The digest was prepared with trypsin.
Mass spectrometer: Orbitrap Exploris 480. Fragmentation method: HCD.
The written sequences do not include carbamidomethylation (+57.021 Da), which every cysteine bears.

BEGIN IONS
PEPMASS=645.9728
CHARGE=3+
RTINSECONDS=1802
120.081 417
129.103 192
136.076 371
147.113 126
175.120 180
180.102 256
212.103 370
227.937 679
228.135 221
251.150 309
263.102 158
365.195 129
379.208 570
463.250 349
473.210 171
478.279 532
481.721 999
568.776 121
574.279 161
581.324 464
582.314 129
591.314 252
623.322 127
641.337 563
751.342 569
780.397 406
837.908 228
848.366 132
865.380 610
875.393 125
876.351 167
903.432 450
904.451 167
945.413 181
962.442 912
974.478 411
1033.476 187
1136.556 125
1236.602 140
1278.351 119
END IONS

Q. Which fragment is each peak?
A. {"120.081": "imm(F)", "129.103": "y1-H2O", "136.076": "imm(Y)", "147.113": "y1", "212.103": "PN internal", "228.135": "QV internal", "251.150": "b2", "263.102": "FD internal", "365.195": "HQV internal", "379.208": "b3", "463.250": "y5", "473.210": "y9-NH3 2+", "478.279": "b4", "481.721": "y9 2+", "574.279": "y6-NH3", "591.314": "y6", "623.322": "b5-H2O", "641.337": "b5", "751.342": "y7", "848.366": "y8-NH3", "865.380": "y8", "903.432": "b7", "945.413": "y9-NH3", "962.442": "y9", "974.478": "b8", "1033.476": "y10"}

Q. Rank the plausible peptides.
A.
  LHQVYFDAPNCQGGTTK 99%

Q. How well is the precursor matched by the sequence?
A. Expected m/z 645.9721; deviation +1.1 ppm.

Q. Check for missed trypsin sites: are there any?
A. Zero.

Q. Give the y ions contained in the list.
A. y1, y5, y6, y7, y8, y9 and y10.